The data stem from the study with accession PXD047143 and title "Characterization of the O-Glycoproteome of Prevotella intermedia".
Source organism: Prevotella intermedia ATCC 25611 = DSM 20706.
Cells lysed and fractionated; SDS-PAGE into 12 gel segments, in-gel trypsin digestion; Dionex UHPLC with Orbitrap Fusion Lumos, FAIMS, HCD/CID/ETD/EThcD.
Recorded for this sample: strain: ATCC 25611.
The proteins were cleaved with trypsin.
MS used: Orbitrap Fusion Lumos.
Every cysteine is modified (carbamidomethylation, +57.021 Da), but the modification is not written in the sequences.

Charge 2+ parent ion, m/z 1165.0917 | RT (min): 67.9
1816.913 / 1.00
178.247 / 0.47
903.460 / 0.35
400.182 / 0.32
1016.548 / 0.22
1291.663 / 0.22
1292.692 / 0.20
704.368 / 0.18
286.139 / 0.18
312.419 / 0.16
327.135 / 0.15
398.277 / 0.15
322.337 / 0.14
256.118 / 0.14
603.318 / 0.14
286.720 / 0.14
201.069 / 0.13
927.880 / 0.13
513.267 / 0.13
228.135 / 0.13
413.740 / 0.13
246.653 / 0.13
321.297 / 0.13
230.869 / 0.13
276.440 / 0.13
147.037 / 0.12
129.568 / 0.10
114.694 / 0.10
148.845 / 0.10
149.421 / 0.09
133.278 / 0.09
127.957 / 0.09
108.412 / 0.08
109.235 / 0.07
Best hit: DGLNIPDDVVQFIAQTANGSVR (confidence 0.90)
Modifications: none
Elemental formula: C100H161N29O35
Calculated mass: 2328.1710 Da
Error: -0.9 ppm
Matched intensity: 46%
Cleavages seen: 8 of 21
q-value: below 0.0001
Neutral mass: 2328.169 Da
Order not fixed by the main ion series: D1-L3, P6-V10, Q11-F12, A14-Q15, A17-R22
Ions assigned:
- 1816.91: y17
- 903.46: y9
- 400.18: b4
- 1016.55: y10
- 1291.66: y12
- 704.37: y7
- 286.14: b3
- 603.32: y6
- 513.27: b5
- 228.14: LN internal